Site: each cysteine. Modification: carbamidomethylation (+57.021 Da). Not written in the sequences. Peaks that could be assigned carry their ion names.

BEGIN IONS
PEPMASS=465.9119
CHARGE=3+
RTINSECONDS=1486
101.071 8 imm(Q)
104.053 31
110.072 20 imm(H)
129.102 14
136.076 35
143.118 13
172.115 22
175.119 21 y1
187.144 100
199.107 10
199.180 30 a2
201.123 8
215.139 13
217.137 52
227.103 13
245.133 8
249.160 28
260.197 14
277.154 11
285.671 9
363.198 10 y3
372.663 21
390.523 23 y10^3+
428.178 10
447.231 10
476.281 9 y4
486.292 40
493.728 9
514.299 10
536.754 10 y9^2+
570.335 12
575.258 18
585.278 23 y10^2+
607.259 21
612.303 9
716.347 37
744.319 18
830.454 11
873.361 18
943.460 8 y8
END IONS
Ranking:
1. LLPEDQSHLSTR - 99%
Modified residues: none | Calculated monoisotopic mass: 1394.7154 Da | Precursor error: -1.1 ppm | Residues whose order the peaks leave open: D5-H8, S10-T11

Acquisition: The proteins were cleaved with trypsin. Recorded on Q Exactive HF.